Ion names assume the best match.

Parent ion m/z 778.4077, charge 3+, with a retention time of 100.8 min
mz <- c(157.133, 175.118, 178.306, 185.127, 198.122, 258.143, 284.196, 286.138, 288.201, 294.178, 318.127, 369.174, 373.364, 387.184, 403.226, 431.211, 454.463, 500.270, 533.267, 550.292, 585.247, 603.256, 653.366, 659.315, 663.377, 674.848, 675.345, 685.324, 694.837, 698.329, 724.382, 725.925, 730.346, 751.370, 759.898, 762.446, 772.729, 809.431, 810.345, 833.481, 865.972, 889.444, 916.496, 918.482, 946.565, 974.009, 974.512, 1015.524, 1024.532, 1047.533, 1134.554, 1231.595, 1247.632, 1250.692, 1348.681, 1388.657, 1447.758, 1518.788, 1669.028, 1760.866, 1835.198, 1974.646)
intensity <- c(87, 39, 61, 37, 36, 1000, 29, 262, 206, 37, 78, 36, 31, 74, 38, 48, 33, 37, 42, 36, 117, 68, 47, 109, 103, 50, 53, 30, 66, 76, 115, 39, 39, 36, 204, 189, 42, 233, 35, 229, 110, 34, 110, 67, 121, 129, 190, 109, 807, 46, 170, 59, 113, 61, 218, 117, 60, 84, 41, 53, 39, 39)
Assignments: y1 175.118; y2 288.201; y3 403.226; y5 653.366; y8 918.482; y9 1047.533; y10 1134.554; y11 1247.632; y12 1348.681; y12 2+ 674.848; y13 1447.758; y13 2+ 724.382; y14 1518.788; y14 2+ 759.898; y15 2+ 809.431; y16 2+ 865.972; y17 2+ 916.496; y18 2+ 974.009; y19 2+ 1024.532; b2 286.138; b3 387.184; b5 603.256; y19-H2O 2+ 1015.524; b3-H2O 369.174; b5-H2O 585.247; b6-H2O 698.329; a2 258.143; precursor-NH3 3+ 772.729; int LVA 284.196; int TDT 318.127; int ITDT 431.211; y12 2+ iso1 675.345; y18 2+ iso1 974.512
Candidates, best first:
1. (+57.02)-DITDTLVAVTISEGAHHLDLR	0.60
2. D(+57.02)ITDTLVAVTISEGAHHLDLR	0.10

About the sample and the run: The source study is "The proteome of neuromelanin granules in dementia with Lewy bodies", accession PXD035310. Sample from Homo sapiens. Protein cleavage by trypsin. Fragmentation: HCD; instrument: Orbitrap Fusion Lumos.